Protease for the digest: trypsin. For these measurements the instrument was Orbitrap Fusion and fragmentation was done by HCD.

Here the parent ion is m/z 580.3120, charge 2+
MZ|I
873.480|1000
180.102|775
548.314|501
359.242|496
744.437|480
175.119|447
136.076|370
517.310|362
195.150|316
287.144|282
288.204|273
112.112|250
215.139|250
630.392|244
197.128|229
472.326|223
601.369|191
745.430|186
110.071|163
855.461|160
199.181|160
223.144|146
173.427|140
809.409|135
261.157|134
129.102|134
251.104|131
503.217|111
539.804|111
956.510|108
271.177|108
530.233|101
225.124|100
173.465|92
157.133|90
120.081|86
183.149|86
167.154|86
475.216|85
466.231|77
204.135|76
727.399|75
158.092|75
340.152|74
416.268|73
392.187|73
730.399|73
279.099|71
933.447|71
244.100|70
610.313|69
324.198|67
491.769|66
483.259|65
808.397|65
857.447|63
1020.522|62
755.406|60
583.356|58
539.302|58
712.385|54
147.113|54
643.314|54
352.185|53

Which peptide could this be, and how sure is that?
(+26.02)-IM(+15.99)ENLTQIR
Conf.: 0.90

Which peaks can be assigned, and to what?
873.480 -> y7, 548.314 -> parent-64(2+), 744.437 -> y6, 175.119 -> y1, 517.310 -> y4, 287.144 -> b2, 288.204 -> y2, 112.112 -> a1, 630.392 -> y5, 855.461 -> y7-18, 223.144 -> b2-64, 271.177 -> y2-17, 530.233 -> b4, 466.231 -> b4-64, 158.092 -> y1-17, 416.268 -> y3, 1020.522 -> y8, 643.314 -> b5, 352.185 -> b3-64

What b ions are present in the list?
b2, b4 and b5.

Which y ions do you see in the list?
y1, y2, y3, y4, y5, y6, y7 and y8.

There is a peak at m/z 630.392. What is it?
m/z 630.392 is y5: the last 5 residues (LTQIR), charge 1+.